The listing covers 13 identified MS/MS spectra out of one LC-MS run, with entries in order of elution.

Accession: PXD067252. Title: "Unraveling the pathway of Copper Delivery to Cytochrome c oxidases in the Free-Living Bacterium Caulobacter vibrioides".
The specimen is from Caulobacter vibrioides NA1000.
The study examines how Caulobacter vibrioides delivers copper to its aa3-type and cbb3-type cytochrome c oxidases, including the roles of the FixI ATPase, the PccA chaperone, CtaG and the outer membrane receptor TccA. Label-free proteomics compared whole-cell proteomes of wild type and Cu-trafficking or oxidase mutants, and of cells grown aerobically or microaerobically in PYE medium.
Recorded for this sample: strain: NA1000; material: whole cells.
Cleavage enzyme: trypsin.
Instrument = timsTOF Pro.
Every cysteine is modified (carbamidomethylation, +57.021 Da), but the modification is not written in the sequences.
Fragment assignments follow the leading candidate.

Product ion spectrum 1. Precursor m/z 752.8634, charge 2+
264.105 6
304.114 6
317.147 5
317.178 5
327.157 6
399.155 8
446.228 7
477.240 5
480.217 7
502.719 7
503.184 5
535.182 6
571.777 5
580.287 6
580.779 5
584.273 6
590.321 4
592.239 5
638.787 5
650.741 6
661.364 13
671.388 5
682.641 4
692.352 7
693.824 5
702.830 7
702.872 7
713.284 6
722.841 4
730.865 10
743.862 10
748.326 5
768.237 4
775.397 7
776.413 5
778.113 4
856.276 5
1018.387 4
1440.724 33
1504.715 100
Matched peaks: 477.24 y4 | 590.32 y5 | 661.36 y6 | 775.40 y7 | 580.78 y10(2+) | 571.78 y10-H2O(2+) | 693.82 y12-NH3(2+) | 713.28 b6-NH3 | 317.18 a3 | 743.86 prec-H2O(2+) | 1504.72 prec
Best candidate: TKDM(ox)THNAISNTR [fairly confident, 90%]
Calculated mass: 1503.7100 Da
From protein: TonB-dependent outer membrane receptor (CCNA_01034, A0A0H3C8G9)

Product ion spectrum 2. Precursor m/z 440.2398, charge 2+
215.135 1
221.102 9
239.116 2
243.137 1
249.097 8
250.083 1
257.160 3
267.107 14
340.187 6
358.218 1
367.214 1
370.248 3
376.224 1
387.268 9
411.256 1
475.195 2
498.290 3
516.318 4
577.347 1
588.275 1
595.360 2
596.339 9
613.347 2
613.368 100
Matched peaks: 387.27 y3 | 516.32 y4 | 613.37 y5 | 267.11 b2 | 257.16 y2-NH3 | 370.25 y3-NH3 | 595.36 y5-H2O | 596.34 y5-NH3 | 249.10 b2-H2O | 475.20 b4-H2O | 588.28 b5-H2O | 239.12 a2 | 340.19 internal-PEL
Best candidate: EHPELVR [confident, 99%]
Calculated mass: 878.4610 Da
From protein: ABC transporter-associated protein SufB (sufB, A0A0H3C9H3)

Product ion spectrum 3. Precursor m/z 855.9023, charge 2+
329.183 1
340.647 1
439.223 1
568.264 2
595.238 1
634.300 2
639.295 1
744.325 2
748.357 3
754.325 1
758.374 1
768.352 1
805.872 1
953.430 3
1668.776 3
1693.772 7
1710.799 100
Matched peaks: 439.22 y3 | 568.26 y4 | 639.30 y5 | 953.43 y7 | 634.30 y10(2+) | 748.36 y12(2+) | 329.18 b3 | 758.37 b7 | 1710.80 prec
Best candidate: TNIDGEKWQAEYEK [fairly confident, 90%]
Calculated mass: 1709.7897 Da
From protein: Aminopeptidase N (CCNA_03680, A0A0H3CCT8)

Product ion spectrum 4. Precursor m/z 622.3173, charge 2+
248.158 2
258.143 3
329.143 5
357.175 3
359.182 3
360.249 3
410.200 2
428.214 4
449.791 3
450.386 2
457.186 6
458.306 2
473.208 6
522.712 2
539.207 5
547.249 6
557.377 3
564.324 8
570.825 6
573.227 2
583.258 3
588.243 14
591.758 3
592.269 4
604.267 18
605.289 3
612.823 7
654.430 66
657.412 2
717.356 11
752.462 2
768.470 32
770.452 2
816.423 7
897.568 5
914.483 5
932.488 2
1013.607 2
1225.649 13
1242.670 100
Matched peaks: 547.25 y5 | 604.27 y6 | 717.36 y7 | 359.18 y7(2+) | 816.42 y8 | 329.14 b4 | 428.21 b5 | 410.20 b5-H2O
Best candidate: AEGAVVLGEGADR [fairly confident, 90%]
Calculated mass: 1242.6204 Da
From protein: Cysteine desulfurase (CCNA_01941, A0A0H3CAQ6)
Looks chimeric with: DNDKNPVVALR, 2+, precursor 620.84. Ions: 458.31 y4 | 557.38 y5 | 654.43 y6 | 768.47 y7

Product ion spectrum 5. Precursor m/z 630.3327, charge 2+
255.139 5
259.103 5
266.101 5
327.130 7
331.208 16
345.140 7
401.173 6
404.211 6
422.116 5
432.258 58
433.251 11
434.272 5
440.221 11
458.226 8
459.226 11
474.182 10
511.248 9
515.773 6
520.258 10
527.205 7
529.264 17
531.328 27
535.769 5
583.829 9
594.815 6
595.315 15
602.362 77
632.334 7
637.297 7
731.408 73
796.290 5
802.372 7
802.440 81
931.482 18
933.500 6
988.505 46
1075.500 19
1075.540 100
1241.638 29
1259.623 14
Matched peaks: 331.21 y3 | 432.26 y4 | 531.33 y5 | 602.36 y6 | 731.41 y7 | 802.44 y8 | 931.48 y9 | 988.51 y10 | 1075.54 y11 | 594.82 y12(2+) | 458.23 b5 | 529.26 b6 | 440.22 b5-H2O | 511.25 b6-H2O | 345.14 internal-SGEA
Best candidate: ALSGEAEAVTGVR [confident, 99%]
Calculated mass: 1258.6517 Da
From protein: Glutamate synthase (NADPH) small chain GltD (gltD, A0A0H3CCY2)

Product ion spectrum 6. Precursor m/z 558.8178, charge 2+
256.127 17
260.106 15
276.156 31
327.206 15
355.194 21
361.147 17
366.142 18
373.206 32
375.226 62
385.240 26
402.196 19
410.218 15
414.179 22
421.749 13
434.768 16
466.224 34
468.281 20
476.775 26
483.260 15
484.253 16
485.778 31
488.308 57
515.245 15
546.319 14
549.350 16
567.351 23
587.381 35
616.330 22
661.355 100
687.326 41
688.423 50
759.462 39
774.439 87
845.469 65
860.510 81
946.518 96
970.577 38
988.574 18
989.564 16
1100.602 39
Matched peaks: 546.32 y6 | 661.36 y7 | 774.44 y8 | 845.47 y9 | 946.52 y10
Best candidate: AVTALDTGGAIK [fairly confident, 90%]
Calculated mass: 1115.6186 Da
From protein: peptidoglycan lytic exotransglycosylase (CCNA_03856, A0A0H3CDC9)

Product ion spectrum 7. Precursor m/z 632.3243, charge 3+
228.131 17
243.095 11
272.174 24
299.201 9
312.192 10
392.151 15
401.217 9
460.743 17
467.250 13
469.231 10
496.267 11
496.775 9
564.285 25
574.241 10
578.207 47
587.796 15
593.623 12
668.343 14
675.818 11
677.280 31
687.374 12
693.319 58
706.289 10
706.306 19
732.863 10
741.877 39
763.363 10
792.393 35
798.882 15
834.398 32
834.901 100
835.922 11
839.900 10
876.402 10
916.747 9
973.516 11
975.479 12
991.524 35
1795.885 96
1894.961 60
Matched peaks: 272.17 y2 | 401.22 y3 | 564.29 y4 | 693.32 y5 | 792.39 y6 | 460.74 y7(2+) | 991.52 y8 | 496.27 y8(2+) | 798.88 y13(2+) | 834.40 y14(2+) | 1795.89 y15 | 975.48 b9 | 973.52 y8-H2O | 732.86 y12-NH3(2+) | 1894.96 prec
Best candidate: VKADFDEVAKVEYEPR [confident, 99%]
Calculated mass: 1893.9472 Da
From protein: Translation initiation factor IF-3 (infC, B8H312)

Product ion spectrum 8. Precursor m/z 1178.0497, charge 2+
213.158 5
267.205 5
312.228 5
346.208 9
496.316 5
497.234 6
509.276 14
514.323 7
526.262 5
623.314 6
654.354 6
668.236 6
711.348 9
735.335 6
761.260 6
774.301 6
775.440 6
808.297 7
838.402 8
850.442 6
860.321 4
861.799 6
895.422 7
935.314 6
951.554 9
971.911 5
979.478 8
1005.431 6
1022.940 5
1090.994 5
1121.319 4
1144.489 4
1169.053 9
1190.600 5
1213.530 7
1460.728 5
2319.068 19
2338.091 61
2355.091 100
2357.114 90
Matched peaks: 346.21 y4 | 509.28 y5 | 623.31 y6 | 838.40 y8 | 895.42 y9 | 971.91 y19(2+) | 213.16 b2 | 312.23 b3 | 514.32 b5 | 979.48 b10 | 496.32 b5-H2O | 1169.05 prec-H2O(2+) | 2355.09 prec
Best candidate: IVVTTSSSGM(ox)YGNFGQSNYGAAK [fairly confident, 90%]
Calculated mass: 2354.0849 Da
From protein: Short-chain alcohol dehydrogenase (CCNA_02178, A0A0H3C9R0)

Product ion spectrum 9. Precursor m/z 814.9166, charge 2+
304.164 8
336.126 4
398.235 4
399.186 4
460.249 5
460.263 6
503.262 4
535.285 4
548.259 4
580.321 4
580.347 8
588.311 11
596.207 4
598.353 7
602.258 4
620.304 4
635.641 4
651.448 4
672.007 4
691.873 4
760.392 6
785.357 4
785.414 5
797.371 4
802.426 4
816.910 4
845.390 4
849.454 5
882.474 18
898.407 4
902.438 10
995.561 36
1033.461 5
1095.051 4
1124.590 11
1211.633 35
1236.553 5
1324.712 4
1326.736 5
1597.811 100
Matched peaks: 304.16 y2 | 460.25 y4 | 588.31 y5 | 902.44 y8 | 398.24 b5 | 598.35 b7 | 580.35 b7-H2O
Best candidate: VGAVASLEQDAQGVER [fairly confident, 90%]
Calculated mass: 1627.8166 Da
From protein: Acylamino-acid-releasing enzyme (CCNA_02793, A0A0H3CD46)

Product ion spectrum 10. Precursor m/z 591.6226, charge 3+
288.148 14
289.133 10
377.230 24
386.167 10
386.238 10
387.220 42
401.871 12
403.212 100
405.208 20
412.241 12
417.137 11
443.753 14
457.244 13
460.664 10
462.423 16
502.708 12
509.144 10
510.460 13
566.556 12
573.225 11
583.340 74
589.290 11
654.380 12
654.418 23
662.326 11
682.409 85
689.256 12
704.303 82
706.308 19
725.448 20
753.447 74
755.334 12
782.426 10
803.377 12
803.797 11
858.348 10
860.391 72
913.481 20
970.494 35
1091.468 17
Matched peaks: 403.21 y3 | 704.30 y6 | 803.38 y7 | 860.39 y8 | 1091.47 y10 | 288.15 b2 | 387.22 b3 | 583.34 b5 | 682.41 b6 | 753.45 b7 | 377.23 b7(2+) | 913.48 b8 | 457.24 b8(2+) | 970.49 b9 | 289.13 y2-NH3 | 654.42 a6 | 725.45 a7
Best candidate: MRVPVVACGVDADPMR [confident, 99%]
Calculated mass: 1771.8532 Da
From protein: Transcriptional regulatory protein FlbD (flbD, P17899)

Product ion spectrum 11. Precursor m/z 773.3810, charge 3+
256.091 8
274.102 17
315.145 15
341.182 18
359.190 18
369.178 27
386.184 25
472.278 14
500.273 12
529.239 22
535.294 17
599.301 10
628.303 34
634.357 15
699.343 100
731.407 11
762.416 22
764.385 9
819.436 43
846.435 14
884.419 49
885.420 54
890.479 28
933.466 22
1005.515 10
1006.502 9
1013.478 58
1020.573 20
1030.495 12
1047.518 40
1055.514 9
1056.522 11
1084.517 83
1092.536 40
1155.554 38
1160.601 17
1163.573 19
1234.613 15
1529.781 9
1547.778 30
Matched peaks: 535.29 y5 | 634.36 y6 | 762.42 y8 | 819.44 y9 | 890.48 y10 | 1005.52 y11 | 1092.54 y12 | 1163.57 y13 | 1234.61 y14 | 529.24 b4 | 628.30 b5 | 699.34 b6 | 885.42 b7 | 1013.48 b8 | 1084.52 b9 | 1155.55 b10 | 1056.52 a9 | 315.15 internal-WQ | 386.18 internal-AWQ
Best candidate: RDEQVAWQAAASDAGGAVMSGIK [confident, 99%]
Calculated mass: 2317.1121 Da
From protein: Type I protein secretion ATP-binding protein RsaD (rsaD, A0A0H3C5F7)
Looks chimeric with: EGSLINSDTLCIPK, 2+, precursor 773.89. Ions: 274.10 b3 | 500.27 b5 | 731.41 y6 | 846.44 y7 | 933.47 y8 | 1047.52 y9 | 1160.60 y10

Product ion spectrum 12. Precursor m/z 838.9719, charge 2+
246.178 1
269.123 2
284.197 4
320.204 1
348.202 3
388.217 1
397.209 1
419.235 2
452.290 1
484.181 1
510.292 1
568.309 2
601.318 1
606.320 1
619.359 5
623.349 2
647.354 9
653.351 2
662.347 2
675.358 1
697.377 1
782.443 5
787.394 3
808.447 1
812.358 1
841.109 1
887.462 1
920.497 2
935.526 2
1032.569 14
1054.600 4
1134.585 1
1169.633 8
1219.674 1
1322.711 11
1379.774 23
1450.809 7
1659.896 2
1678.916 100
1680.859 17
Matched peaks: 1054.60 y10 | 1322.71 y13 | 697.38 y14(2+) | 782.44 y16(2+) | 284.20 b3 | 452.29 b5 | 623.35 b7 | 653.35 y13-NH3(2+) | 606.32 b7-NH3
Best candidate: LVAAPGNPGIEAVAELR [fairly confident, 90%]
Calculated mass: 1675.9257 Da
From protein: Phosphoribosylamine--glycine ligase (purD, Q9ABD2)
Looks chimeric with: DLAPLHPGATFVVDVK, 2+, precursor 839.97. Ions: 397.21 b4 | 510.29 b5 | 647.35 b6 | 935.53 y9 | 1032.57 y10 | 1169.63 y11 | 1379.77 y13 | 1450.81 y14

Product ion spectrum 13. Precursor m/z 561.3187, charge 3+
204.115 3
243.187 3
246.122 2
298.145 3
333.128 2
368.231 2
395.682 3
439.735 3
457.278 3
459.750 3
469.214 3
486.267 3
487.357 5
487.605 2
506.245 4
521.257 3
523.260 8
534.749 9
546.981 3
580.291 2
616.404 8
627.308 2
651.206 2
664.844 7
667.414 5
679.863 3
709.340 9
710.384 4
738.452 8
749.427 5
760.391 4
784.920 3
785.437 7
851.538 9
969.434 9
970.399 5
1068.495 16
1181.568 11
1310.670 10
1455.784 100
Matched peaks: 487.36 y4 | 616.40 y5 | 679.86 y11(2+) | 1455.78 y12 | 784.92 y13(2+) | 749.43 b7 | 459.75 b8-NH3(2+) | 523.26 internal-PRPGD | 709.34 internal-PRPGDW
Best candidate: LLPRPGDWMEVLKK [fairly confident, 90%]
Calculated mass: 1680.9385 Da
From protein: Thiol:disulfide interchange protein DsbD (CCNA_00217, A0A0H3C693)